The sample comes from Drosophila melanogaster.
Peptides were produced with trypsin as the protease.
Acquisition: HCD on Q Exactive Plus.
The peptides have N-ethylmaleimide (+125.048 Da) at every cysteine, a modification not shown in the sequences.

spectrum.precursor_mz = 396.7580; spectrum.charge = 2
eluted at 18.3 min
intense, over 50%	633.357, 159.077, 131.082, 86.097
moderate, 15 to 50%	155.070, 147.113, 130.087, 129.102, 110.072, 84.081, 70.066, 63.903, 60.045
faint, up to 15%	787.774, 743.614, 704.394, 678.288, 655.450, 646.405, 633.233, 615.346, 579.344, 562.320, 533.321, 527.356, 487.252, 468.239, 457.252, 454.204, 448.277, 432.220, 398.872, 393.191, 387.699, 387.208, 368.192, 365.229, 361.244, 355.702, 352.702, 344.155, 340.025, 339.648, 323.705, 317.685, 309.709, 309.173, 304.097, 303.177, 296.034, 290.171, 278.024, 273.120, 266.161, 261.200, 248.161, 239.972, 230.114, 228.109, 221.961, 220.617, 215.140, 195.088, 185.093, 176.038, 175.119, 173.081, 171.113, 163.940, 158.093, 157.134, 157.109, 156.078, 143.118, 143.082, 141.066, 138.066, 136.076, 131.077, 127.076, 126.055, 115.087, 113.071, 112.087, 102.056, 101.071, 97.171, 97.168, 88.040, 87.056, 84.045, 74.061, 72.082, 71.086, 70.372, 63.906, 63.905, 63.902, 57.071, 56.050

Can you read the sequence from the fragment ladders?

The neutral mass calculated from the precursor m/z 396.7580 and charge 2+ is 791.501 Da.

y series, C-terminal end first, starting from the mass of water plus a proton (19.018):
y1 147.113: +128.095 = K
y(n) 527.356: +380.243 = an open gap
y(n) 655.450: +128.094 = K
From: last y ion; to: whole peptide (MH+); difference: 137.06 = H

Take a proton (1.007) as the start and read the b series from the N-terminus:
b2 266.161: +265.154 = a gap (could be H + K, in either order)
b3 365.229: +99.068 = V
b5 533.321: +168.092 = a gap (could be A + P, in either order)
b6 646.405: +113.084 = L/I
Subtracting water and the last b ion from MH+: 128.09 = K

Sequence with mass gaps: HKV[gap 168.092]LK. Read L as L or I.

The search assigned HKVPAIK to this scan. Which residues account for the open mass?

Gap 168.092 -> PA (168.090)
Total: 791.502 Da calculated, 791.501 Da from the precursor.

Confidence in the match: probable, 90%
Assignments: 147.113 -> y1, 527.356 -> y5, 655.450 -> y6, 266.161 -> b2, 365.229 -> b3, 533.321 -> b5, 646.405 -> b6, 323.705 -> b6^2+, 129.102 -> y1-18, 130.087 -> y1-17, 70.066 -> P immonium, 72.082 -> V immonium, 84.081 -> K-17 immonium, 86.097 -> L/I immonium, 110.072 -> H immonium
Likely also present: SAANSLTK, charge 2, m/z 396.22; its peaks: 159.077 -> b2, 230.114 -> b3, 248.161 -> y2, 344.155 -> b4, 361.244 -> y3, 448.277 -> y4, 562.320 -> y5, 633.357 -> y6, 704.394 -> y7